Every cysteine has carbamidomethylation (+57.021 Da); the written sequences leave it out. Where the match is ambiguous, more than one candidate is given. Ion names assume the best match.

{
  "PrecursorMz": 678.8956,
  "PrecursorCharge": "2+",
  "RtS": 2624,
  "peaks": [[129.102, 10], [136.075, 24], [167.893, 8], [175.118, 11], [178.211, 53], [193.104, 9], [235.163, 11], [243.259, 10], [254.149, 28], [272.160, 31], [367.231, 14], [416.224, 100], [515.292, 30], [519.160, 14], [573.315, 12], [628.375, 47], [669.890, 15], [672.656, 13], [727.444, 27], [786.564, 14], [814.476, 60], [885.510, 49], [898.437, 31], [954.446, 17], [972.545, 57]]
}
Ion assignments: 175.118 y1, 254.149 b3-H2O, 272.160 b3, 367.231 b4-H2O, 416.224 y4, 515.292 y5, 628.375 y6, 669.890 precursor-H2O(2+), 727.444 y7, 814.476 y8, 885.510 y9, 972.545 y10
Matches:
1. IGTLSASVLVPGSR, very strong
PTMs: none
Chemical formula: C59H105N17O19
Error: -0.5 ppm
Intensity explained: 67%
Bonds covered: 9 of 13
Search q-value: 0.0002
Residues whose order the peaks leave open: I1-T3, P11-S13

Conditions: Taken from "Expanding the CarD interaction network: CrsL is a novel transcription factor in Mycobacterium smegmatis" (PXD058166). This one is from Mycolicibacterium smegmatis. Sample details: material: cells; genotype: wild type (untagged); time: stationary phase (24 h); medium: Middlebrook 7H9 with 0.2% glycerol and 0.05% Tween 80; extract: anti-FLAG immunoprecipitation eluate. Digestion: trypsin. Instrument and fragmentation method: Orbitrap Fusion Lumos, HCD.